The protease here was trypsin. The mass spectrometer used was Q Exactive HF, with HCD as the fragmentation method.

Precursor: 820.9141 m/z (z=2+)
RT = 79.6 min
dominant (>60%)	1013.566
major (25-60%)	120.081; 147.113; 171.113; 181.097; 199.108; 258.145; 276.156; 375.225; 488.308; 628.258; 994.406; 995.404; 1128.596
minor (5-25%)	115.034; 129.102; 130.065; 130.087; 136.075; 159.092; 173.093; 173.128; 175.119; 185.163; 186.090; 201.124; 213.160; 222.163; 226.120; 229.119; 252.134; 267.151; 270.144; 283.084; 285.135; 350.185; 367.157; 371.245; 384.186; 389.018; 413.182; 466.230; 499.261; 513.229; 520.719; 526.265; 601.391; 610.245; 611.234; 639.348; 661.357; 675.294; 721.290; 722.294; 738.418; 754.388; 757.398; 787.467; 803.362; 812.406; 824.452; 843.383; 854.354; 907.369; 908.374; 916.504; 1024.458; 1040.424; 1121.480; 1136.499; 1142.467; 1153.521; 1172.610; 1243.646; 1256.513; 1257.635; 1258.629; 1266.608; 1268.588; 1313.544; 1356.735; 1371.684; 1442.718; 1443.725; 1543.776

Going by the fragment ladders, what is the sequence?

Charge 2+ and m/z 820.9141 put the neutral mass of the precursor at 1639.814 Da.

y-ion ladder, read starting at the C-terminus, from H2O plus a proton (19.018):
y1 147.113: +128.095 = K
y2 276.156: +129.043 = E
y3 375.225: +99.069 = V
y4 488.308: +113.083 = L/I
y5 601.391: +113.083 = L/I
y6 787.467: +186.076 = W
y7 916.504: +129.037 = E
y8 1013.566: +97.062 = P
y9 1128.596: +115.030 = D
y10 1257.635: +129.039 = E
y11 1371.684: +114.049 = N
y12 1442.718: +71.034 = A
y13 1543.776: +101.058 = T
Subtracting the last y ion from MH+: 97.04 = P

The b series is read from the N-terminus and starts from a proton (1.007):
b2 199.108: +198.101 = tentatively P + T, order unknown
b3 270.144: +71.036 = A
b4 384.186: +114.042 = N
b5 513.229: +129.043 = E
b6 628.258: +115.029 = D
b8 854.354: +226.096 = tentatively E + P, order unknown
b9 1040.424: +186.070 = W
b10 1153.521: +113.097 = L/I
b11 1266.608: +113.087 = L/I
From: last b ion; to: whole peptide (MH+ - H2O); difference: 356.20 = an open gap

With a calculated mass of 1639.809 Da, PTANEDPEWILVEK is the matched peptide. Note that the steps do not separate L from I.

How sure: secure, 99%
Assigned peaks:
1013.566 → y8
171.113 → a2
488.308 → y4
628.258 → b6
199.108 → b2
375.225 → y3
181.097 → b2-18
276.156 → y2
1128.596 → y9
258.145 → y2-18
147.113 → y1
129.102 → y1-18
252.134 → b3-18
787.467 → y6
1443.725 → y12 iso1
601.391 → y5
1040.424 → b9
1442.718 → y12
229.119 → int VE
1371.684 → y11
1258.629 → y10 iso1
639.348 → int PEWIL
1543.776 → y13
384.186 → b4
1257.635 → y10
159.092 → imm W
513.229 → b5
201.124 → int VE-28
854.354 → b8
270.144 → b3
413.182 → int PEW
130.087 → y1-17
1153.521 → b10
526.265 → int PEWI
610.245 → b6-18
1266.608 → b11
173.093 → int TA
738.418 → int PEWILV
611.234 → b6-17
812.406 → precursor-17^2
916.504 → y7
1136.499 → b10-17
367.157 → b4-17
185.163 → int LV-28
213.160 → int LV